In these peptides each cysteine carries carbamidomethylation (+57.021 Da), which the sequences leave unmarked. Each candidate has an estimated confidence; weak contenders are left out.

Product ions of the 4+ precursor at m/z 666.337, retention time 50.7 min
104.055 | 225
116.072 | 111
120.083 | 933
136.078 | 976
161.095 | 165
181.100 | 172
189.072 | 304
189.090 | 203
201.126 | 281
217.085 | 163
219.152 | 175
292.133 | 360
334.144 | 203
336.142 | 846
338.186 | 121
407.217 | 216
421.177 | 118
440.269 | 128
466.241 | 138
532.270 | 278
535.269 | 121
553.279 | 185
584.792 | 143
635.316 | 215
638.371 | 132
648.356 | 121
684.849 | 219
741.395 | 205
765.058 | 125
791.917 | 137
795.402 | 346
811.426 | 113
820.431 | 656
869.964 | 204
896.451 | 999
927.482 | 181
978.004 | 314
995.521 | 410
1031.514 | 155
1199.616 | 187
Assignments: 136.078 -> imm(Y) | 161.095 -> a2 | 189.090 -> b2 | 334.144 -> b3-H2O | 338.186 -> y2 | 421.177 -> YQE internal | 532.270 -> y4 | 584.792 -> y10^2 | 635.316 -> y11^2 | 684.849 -> y12^2 | 741.395 -> y13^2 | 791.917 -> y14^2 | 811.426 -> y15-H2O^2 | 820.431 -> y15^2 | 869.964 -> y16^2 | 927.482 -> y17^2 | 978.004 -> y18^2 | 1031.514 -> y9
Top hit: STYQEVTDVGTLVTHSANQVGHYR
Confidence in the match: 99%
Modifications: none; Monoisotopic mass: 2661.2783 Da; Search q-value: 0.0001; Stretches of unproven order: S1-T2, Y3-V6, S16-V20, G21-H22, Y23-R24

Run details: Conditions of this sample: material: bacterial cells; medium: meat simulation medium; time: exponential growth phase. Digestion of the proteins employed trypsin. Mass spectrometer: Q Exactive HF-X. Fragmentation method: HCD.